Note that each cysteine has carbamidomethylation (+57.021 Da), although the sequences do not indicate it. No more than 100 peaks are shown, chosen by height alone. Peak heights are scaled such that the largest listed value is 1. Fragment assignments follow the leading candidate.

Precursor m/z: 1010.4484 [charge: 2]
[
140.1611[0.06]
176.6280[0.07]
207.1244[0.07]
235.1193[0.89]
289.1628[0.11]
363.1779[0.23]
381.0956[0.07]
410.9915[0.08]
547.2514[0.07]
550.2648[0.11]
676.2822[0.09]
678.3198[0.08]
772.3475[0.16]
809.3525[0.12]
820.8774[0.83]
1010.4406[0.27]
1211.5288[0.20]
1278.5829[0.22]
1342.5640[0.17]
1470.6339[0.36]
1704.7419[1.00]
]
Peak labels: y2 at 289.16; y4 at 547.25; y5 at 676.28; y9 at 1211.53; y10 at 1342.56; y11 at 1470.63; y13 at 1704.74; b5 at 550.26; b6 at 678.32; b7 at 809.35; y6-NH3 at 772.35; y10-CH4SO at 1278.58; precursor^2+ at 1010.44; int. PH-CO at 207.12; int. PH at 235.12; int. PHQ at 363.18
Interpretation: ISDPHQMQM[Oxidation]FLEEENR
Certainty: highly likely, 90%
Chemical formula: C84H130N24O30S2
Calculated monoisotopic mass: 2018.8826 Da
Mass error: -0.2 ppm
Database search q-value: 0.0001
Protein match: Archaeal thermosome (ths5, A0A060HJE7)
Precursor neutral mass: 2018.882 Da
Order taken from the database: I1-D3, P4-H5, Q8-L11, N15-R16

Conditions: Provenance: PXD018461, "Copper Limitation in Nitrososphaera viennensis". In terms of species, the sample is from Nitrososphaera viennensis EN76. Conditions of this sample: strain: EN76; material: cells; treatment: copper limitation (TETA chelator); time: 13 days; extract: TRIzol protein extract. The protease used was trypsin. Analysis was carried out on Q Exactive Plus. Multiply charged fragments may be listed at their singly charged m/z, since the data were charge-deconvoluted.